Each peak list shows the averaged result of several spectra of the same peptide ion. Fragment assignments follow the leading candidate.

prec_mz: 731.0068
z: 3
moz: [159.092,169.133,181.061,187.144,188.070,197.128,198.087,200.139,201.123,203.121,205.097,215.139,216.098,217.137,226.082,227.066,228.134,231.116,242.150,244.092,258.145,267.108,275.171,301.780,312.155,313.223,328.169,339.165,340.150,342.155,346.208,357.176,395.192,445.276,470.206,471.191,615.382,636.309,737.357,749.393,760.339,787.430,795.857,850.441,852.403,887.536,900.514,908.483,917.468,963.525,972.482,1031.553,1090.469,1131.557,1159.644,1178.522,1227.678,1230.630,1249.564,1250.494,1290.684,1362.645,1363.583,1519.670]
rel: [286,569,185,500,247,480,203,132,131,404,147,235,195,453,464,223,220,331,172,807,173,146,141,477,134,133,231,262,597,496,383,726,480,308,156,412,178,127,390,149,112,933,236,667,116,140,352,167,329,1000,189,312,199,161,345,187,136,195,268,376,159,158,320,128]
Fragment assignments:
  205.097 y1
  342.155 y2
  1090.469 y8
  1250.494 y9
  1363.583 y10
  1519.670 y12
  760.339 y12++
  795.857 y13++
  852.403 y14++
  244.092 b2
  357.176 b3
  226.082 b2-H2O
  227.066 b2-NH3
  339.165 b3-H2O
  340.150 b3-NH3
  470.206 b4-H2O
  216.098 a2
  228.134 internal-AGV
  242.150 internal-LAG
  328.169 internal-GNR
  159.092 imm(W)
Best match: QDLMLAGVIC(cam)GNRYEEHW
P(correct): 0.99
Modified residues: carbamidomethylation on C10 | Bond coverage: 10 of 17 | Source protein: Phenylalanine--tRNA ligase beta subunit (pheT, P07395) | Protein's organism: Escherichia coli

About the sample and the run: This one is from Escherichia coli. Fragment ions were generated by HCD.